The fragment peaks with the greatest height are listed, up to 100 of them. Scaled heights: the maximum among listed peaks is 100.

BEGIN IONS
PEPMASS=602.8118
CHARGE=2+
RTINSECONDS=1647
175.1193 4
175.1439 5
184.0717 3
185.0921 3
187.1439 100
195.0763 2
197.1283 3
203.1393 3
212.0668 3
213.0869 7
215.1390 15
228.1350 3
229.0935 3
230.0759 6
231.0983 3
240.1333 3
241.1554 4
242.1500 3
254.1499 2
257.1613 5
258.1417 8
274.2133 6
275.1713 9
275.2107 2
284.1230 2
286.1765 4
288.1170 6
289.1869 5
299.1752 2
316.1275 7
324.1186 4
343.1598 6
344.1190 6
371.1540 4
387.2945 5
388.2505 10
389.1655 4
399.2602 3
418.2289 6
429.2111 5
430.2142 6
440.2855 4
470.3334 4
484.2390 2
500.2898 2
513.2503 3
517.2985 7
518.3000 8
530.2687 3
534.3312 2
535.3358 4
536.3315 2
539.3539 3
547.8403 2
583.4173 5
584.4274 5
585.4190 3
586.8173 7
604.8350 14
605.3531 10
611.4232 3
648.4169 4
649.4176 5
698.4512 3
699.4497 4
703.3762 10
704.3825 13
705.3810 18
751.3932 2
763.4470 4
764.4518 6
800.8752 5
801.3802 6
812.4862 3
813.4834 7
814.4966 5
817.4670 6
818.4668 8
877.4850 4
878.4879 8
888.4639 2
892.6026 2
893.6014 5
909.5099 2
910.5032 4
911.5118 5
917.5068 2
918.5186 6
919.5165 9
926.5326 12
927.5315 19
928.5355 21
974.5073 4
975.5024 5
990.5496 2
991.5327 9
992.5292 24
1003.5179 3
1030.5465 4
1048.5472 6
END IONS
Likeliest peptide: SAETLWEIQK
Confidence in the match: fairly confident
Runners-up: none
PTMs: none
Chemical formula: C54H85N13O18
Calculated monoisotopic mass: 1203.6136 Da
Precursor mass error: -3.7 ppm
Bond coverage: 6 of 9
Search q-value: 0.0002
Order not fixed by the main ion series: S1-E3, Q9-K10
Fragment ions: y2-18 at 257.1613; y2-17 at 258.1417; y2 at 275.1713; b3 at 288.1170; b4-18 at 371.1540; y3 at 388.2505; b4 at 389.1655; b5-18 at 484.2390; y4 at 517.2985; y5 at 703.3762; y7 at 917.5068

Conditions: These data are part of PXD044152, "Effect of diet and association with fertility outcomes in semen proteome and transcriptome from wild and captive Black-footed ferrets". Sample species: Mustela nigripes. Semen from wild and captive black-footed ferrets kept on different diets (wild prairie dog diet, control horsemeat diet, vitamin E supplemented diet, carcass diet) was profiled by proteomics and transcriptomics to explore links between diet, captivity and fertility. For proteomics, semen from animals of the same diet group was pooled because protein amounts were small. Conditions of this sample: material: semen (pooled by diet group); method: C18 nanoLC 60 min, Orbitrap Exploris 480, data-dependent acquisition. The enzyme used for digestion was trypsin.